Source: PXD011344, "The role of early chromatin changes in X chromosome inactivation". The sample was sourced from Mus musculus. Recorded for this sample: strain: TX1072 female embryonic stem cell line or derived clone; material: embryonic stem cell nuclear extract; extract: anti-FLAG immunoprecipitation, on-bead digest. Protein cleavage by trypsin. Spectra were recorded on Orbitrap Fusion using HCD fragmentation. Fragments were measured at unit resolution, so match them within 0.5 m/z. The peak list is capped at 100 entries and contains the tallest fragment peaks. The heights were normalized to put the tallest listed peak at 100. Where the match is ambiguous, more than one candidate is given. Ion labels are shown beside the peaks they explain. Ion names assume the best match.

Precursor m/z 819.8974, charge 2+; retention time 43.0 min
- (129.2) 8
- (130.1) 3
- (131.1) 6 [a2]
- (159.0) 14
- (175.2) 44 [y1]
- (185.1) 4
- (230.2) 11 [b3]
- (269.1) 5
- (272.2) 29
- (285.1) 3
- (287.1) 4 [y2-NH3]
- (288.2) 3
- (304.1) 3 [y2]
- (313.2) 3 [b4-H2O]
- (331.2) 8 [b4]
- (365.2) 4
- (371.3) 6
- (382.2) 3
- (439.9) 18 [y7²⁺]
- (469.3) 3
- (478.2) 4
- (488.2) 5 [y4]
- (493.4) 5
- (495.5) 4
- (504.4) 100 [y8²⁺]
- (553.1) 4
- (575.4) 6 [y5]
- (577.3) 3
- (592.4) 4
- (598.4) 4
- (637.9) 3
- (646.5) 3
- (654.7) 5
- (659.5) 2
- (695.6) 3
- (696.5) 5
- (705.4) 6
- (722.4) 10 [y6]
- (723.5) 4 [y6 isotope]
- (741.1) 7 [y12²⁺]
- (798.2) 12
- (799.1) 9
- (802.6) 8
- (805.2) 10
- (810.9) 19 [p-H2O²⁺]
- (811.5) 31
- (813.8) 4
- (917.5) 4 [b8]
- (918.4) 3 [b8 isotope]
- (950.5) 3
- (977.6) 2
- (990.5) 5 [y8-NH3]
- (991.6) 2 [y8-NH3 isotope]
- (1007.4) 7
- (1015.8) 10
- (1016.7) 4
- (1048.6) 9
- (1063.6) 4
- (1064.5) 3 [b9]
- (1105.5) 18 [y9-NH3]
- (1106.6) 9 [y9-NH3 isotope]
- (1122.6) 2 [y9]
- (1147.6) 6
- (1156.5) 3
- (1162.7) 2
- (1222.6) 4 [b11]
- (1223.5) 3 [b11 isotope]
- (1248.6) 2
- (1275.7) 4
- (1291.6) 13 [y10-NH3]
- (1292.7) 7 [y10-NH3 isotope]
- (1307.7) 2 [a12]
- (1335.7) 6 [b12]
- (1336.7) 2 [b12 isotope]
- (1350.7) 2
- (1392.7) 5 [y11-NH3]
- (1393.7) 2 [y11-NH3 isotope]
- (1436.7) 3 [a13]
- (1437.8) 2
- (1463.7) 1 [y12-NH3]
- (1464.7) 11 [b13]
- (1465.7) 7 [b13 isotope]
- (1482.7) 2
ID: SAATWDERFSALER (prob. 0.99)
Modified residues: none
Chemical formula: C71H107N21O24
Matched intensity: 57%
Cleavages seen: 12 of 13
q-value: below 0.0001
Protein match: Spectrin beta chain, non-erythrocytic 1 (Sptbn1, Q62261)
Location: 2065-2078
Order not fixed by the main ion series: S1-A2